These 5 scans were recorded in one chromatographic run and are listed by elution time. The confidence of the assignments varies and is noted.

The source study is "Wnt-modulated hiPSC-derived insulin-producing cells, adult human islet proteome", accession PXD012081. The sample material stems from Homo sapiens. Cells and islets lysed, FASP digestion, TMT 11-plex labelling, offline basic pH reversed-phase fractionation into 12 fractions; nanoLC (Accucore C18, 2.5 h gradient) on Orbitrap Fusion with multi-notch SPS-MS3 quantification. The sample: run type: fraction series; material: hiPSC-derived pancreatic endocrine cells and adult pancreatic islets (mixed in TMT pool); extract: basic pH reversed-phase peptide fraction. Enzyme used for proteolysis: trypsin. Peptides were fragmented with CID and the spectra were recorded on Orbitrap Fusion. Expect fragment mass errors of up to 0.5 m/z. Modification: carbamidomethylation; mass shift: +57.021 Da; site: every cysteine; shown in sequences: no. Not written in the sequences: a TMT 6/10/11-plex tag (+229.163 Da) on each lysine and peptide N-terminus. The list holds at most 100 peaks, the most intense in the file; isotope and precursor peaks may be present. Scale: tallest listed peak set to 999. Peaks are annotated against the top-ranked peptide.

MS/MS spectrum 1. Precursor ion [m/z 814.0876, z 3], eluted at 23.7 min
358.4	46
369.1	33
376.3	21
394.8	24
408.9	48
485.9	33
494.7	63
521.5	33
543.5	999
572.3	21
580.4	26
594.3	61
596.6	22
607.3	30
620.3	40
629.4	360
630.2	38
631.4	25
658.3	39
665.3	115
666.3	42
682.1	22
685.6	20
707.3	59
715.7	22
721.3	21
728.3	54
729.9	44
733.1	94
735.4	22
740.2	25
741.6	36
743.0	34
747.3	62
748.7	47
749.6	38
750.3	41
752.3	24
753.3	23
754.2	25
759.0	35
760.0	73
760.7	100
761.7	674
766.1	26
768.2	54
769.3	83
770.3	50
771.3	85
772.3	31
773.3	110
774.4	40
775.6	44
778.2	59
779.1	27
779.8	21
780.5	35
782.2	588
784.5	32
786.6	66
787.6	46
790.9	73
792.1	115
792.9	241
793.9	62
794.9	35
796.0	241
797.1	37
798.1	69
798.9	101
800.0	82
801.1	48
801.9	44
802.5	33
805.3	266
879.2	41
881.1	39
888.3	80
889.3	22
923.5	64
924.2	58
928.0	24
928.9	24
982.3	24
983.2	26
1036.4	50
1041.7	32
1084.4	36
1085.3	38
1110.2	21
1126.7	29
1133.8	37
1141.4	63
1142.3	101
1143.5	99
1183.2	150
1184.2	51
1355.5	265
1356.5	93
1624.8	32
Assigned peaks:
y3 369.1
y6 665.3
y8 881.1
y9 982.3
y12 1183.2
y14 1355.5
b6^2 543.5
b7 1142.3
b8^2 629.4
b14^2 888.3
b17^2 1036.4
b12-18^2 771.3
y6 M+1 666.3
y12 M+1 1184.2
y14 M+1 1356.5
Proposed peptide: QKTPGN[Deamidated]GDGGSTSEAPQPPR (0.98)
Organism: Homo sapiens

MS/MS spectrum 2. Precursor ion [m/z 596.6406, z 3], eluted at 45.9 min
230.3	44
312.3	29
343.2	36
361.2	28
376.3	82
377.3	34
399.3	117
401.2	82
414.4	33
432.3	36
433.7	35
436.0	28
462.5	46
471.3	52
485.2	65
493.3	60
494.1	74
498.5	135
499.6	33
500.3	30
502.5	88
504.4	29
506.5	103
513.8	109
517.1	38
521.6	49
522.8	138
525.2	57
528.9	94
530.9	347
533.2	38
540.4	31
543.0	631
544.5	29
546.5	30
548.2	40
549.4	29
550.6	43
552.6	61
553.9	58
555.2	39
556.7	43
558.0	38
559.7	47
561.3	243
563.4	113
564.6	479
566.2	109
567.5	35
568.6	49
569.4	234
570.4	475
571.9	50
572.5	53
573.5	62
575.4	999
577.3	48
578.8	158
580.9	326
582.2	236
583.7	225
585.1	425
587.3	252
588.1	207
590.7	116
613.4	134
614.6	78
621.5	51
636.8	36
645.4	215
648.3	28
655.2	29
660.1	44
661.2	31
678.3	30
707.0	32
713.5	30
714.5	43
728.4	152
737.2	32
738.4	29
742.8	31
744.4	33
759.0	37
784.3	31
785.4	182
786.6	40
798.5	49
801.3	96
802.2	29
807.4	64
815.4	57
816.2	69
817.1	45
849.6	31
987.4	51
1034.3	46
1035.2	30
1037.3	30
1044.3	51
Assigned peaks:
y2 312.3
y3 399.3
y4 498.5
y5 645.4
y7^2 401.2
b2 414.4
b9-18^2 563.4
b8-18^2 or y9-18^2 513.8
y9^2 or b8^2 522.8
y7 or b6 801.3
y4 M+1 499.6
Proposed peptide: LAQSN[Deamidated]GWGVM[Oxidation]VSHR (0.70); else LAQ[Deamidated]SNGWGVM[Oxidation]VSHR (0.15); else LAQ[Deamidated]SNGW[Oxidation]GVMVSHR (0.05)
Positional isomers that this scan does not fully resolve.
Organism: Homo sapiens

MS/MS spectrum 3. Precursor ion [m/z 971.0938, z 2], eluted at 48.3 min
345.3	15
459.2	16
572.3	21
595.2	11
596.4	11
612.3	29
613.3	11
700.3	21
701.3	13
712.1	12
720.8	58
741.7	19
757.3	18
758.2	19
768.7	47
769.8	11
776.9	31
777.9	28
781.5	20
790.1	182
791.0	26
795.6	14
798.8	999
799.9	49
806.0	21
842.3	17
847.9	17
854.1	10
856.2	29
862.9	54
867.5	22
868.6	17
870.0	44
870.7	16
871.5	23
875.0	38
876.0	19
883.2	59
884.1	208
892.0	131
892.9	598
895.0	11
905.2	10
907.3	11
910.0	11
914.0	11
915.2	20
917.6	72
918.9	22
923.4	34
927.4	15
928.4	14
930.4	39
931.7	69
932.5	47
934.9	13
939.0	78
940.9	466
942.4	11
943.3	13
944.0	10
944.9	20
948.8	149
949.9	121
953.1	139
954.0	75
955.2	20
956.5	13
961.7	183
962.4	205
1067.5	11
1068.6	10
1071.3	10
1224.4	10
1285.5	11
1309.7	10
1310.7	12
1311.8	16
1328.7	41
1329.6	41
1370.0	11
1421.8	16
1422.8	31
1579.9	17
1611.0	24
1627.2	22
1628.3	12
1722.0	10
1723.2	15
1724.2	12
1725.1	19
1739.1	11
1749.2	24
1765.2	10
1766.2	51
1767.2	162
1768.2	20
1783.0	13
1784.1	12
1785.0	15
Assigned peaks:
y5 612.3
y12^2 798.8
b3 572.3
b4 700.3
b8 1328.7
b12 1766.2
precursor-18^2 961.7
precursor-17^2 962.4
y5 M+1 613.3
b8 M+1 1329.6
Proposed peptide: DNIQGITKPAIRR via the M+1 peak (0.90); else DNIQ[Deamidated]GITKPAIRR (0.05)
The extra dalton could be deamidation or an isotope peak.
Organism: Homo sapiens

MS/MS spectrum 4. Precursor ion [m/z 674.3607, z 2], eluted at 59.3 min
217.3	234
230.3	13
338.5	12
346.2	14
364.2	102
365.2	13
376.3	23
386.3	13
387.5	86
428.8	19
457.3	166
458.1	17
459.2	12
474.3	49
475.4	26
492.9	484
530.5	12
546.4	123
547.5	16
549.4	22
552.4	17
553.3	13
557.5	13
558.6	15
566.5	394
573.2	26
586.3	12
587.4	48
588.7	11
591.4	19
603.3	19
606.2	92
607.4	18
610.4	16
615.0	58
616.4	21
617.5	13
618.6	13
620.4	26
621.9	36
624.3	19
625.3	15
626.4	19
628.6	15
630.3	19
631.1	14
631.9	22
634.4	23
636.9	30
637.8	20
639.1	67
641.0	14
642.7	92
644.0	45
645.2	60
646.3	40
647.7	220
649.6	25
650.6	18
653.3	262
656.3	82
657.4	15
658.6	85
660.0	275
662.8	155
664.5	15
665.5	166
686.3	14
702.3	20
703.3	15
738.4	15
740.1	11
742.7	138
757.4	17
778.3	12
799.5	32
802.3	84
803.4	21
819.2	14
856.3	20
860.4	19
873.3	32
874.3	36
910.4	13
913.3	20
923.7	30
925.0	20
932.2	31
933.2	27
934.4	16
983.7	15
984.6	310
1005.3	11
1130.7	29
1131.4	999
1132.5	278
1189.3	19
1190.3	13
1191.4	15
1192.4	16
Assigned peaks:
y2 217.3
y3 364.2
y6 549.4
y7 606.2
y9 802.3
b4 546.4
b6 742.7
b7 799.5
b10 984.6
b11 1131.4
y5-18 474.3
b3-18 457.3
precursor-18^2 665.5
y3 M+1 365.2
b4 M+1 547.5
y9 M+1 803.4
b11 M+1 1132.5
Proposed peptide: GSTAPVGGGAFPT (0.99)
Organism: Homo sapiens

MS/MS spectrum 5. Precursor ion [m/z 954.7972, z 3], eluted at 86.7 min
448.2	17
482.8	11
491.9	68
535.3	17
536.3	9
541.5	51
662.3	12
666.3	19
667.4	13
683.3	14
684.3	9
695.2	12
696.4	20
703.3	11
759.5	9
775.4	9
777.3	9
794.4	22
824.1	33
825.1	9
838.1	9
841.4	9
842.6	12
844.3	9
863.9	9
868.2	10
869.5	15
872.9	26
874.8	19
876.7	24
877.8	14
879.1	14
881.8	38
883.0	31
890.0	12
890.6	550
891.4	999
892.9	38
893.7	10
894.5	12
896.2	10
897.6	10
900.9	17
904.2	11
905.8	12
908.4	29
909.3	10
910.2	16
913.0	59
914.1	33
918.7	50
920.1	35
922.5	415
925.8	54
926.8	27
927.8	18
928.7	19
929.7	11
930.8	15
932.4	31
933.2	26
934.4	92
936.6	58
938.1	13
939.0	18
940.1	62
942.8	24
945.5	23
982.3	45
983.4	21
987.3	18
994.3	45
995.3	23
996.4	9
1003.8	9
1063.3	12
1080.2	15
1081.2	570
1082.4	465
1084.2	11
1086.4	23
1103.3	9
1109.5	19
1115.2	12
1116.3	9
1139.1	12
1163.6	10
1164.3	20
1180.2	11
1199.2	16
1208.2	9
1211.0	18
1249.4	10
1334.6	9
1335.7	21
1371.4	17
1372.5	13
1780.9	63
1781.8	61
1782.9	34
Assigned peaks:
y7 794.4
y9 1086.4
y16 1780.9
y16^2 891.4
b4 696.4
b7 982.3
b8 1081.2
b19^2 1164.3
b6-17 908.4
b6-17 M+1 909.3
b7 M+1 983.4
y16 M+1 1781.8
Proposed peptide: TTTYTQGVPPSQGDLEYQMSTTAR via the M+1 peak (0.50); else TTTYTQGVPPSQ[Deamidated]GDLEYQMSTTAR (0.25); else TTTYTQ[Deamidated]GVPPSQGDLEYQMSTTAR (0.10)
Organism: Homo sapiens